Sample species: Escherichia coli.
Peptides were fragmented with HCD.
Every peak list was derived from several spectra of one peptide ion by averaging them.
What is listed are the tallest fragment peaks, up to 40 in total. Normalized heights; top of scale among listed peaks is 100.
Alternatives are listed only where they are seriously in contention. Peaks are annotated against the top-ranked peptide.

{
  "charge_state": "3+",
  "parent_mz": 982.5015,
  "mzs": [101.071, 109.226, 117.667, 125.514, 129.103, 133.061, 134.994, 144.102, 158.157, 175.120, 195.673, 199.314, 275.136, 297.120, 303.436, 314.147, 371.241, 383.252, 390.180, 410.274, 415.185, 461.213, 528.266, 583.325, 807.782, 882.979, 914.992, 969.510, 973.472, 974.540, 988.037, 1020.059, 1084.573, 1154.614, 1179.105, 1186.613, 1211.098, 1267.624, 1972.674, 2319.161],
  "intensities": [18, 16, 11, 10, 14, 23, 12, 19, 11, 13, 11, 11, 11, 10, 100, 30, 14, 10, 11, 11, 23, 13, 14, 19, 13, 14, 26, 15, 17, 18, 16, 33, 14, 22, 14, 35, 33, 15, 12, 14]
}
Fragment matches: 175.120 is y(1) | 371.241 is y(3) | 583.325 is y(5) | 914.992 is y(16)++ | 1020.059 is y(18)++ | 1084.573 is y(19)++ | 1186.613 is y(21)++ | 314.147 is b(3) | 461.213 is b(4) | 882.979 is y(16)-CH4SO++ | 1154.614 is y(21)-CH4SO++ | 297.120 is b(3)-NH3 | 390.180 is internal NQF | 101.071 is Imm-Q
Best match: ANQFLGM[Oxidation]EPLPTFIANDVIKM[Oxidation]PDVPR, probability 0.90
Modifications: oxidation on M7 and oxidation on M21 | Elemental formula: C132H209N33O39S2 | Share of listed intensity explained: 36% | Organism: Escherichia coli | Order not fixed by the main ion series: A1-Q3, G6-M7, P9-L10, P11-M21, P22-D23, V24-P25